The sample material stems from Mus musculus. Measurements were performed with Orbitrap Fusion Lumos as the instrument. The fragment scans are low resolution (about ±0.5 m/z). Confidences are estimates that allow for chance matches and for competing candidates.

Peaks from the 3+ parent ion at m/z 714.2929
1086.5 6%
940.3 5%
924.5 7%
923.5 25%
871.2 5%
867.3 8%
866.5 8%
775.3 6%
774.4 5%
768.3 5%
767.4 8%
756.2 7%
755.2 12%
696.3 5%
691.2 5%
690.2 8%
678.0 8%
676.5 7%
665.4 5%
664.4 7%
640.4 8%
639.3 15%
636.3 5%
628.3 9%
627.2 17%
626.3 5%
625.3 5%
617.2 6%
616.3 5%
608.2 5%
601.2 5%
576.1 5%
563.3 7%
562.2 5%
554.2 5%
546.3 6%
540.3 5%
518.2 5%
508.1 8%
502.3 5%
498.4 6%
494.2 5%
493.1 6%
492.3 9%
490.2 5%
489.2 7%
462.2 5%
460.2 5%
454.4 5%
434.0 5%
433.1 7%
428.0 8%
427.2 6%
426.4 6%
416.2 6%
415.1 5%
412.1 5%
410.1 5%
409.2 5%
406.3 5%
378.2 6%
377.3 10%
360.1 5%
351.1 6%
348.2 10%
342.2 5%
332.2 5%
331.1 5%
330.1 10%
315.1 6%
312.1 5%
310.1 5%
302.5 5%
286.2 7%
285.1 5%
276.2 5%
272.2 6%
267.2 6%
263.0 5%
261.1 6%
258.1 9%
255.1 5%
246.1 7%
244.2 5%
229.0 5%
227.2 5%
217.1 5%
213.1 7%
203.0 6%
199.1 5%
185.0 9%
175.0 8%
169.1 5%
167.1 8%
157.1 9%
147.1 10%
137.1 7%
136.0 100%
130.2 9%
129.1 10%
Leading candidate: GASSPDM(ox)EPS(ph)YGGGLFDMVK
Confidence in the match: favoured, 65%
Runners-up: GASS(ph)PDM(ox)EPSYGGGLFDMVK, outside chance, 15%; GASSPDM(ox)EPSY(ph)GGGLFDMVK, outside chance, 15%
The peaks do not settle the modification site.
Organism: Mus musculus; Precursor neutral mass: 2139.857 Da
Peak labels (first sequence): 129.1: b2; 136.0: Y immonium; 147.1: y1; 246.1: y2; 258.1: b6^2+; 285.1: b4-18; 377.3: y3; 492.3: y4; 627.2: y11^2+; 639.3: y5; 640.4: y5 isotope; 866.5: y8; 923.5: y9; 924.5: y9 isotope; 1086.5: y10